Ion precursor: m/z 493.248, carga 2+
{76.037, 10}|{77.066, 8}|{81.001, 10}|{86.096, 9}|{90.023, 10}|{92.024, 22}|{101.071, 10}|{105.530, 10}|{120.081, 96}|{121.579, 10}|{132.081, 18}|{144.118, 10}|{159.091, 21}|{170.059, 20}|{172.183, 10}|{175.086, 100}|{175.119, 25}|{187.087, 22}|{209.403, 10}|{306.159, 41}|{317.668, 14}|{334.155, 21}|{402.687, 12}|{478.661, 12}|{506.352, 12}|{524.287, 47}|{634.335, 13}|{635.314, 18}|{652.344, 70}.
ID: FWQSYVR
Confidence: fairly confident
PTMs: none
Residues the ladder does not order: F1-W2, S4-V6
Labelled peaks:
101.07 immonium Q
120.08 immonium F
159.09 immonium W
175.12 y1+
306.16 a2+
317.67 y5-H2O++
334.16 b2+
524.29 y4+
634.34 y5-H2O+
635.31 y5-NH3+
652.34 y5+

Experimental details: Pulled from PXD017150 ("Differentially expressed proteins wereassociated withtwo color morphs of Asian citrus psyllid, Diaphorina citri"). Biological source: Diaphorina citri. Whole psyllids cryoground, TCA/acetone precipitation, urea/TEAB resuspension, DTT reduction, MMTS alkylation, trypsin digestion, MCX SPE cleanup; LC-MS/MS on a Q Exactive. Protein cleavage by trypsin. Instrument of acquisition: Q Exactive.